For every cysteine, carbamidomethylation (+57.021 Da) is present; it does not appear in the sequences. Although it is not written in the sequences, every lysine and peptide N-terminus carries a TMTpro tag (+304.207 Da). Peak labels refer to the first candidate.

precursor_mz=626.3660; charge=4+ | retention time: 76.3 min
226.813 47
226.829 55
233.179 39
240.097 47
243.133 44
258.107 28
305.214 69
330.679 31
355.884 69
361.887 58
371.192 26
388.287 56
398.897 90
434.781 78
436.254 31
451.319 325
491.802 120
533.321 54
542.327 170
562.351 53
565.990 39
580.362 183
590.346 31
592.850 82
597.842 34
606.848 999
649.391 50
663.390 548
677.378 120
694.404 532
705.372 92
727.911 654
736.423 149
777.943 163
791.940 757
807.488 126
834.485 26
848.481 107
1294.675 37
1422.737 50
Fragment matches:
451.319 → y1 +K
580.362 → y2 +E
694.404 → y3 +N
807.488 → y4 +I
436.254 → b1 +M
434.781 → b2^2+ +K
491.802 → b3^2+ +N
542.327 → b4^2+ +T
606.848 → b5^2+ +E
663.390 → b6^2+ +L
727.911 → b7^2+ +E
791.940 → b8^2+ +Q
848.481 → b9^2+ +L
562.351 → y2-H2O
677.378 → y3-NH3
533.321 → b4-H2O^2+
597.842 → b5-H2O^2+
240.097 → int(EQ-H2O)
243.133 → int(EL)
258.107 → int(EQ)
371.192 → int(LEQ)
305.214 → whole tag
Best match: MKNTELEQLINEK
Match confidence: 0.99
Mass error: +0.2 ppm; Intensity explained: 81%; Bond coverage: 12 of 12; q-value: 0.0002; Observed mass: 2501.435 Da

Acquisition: The proteins had been digested by trypsin. Acquired on Orbitrap Fusion Lumos.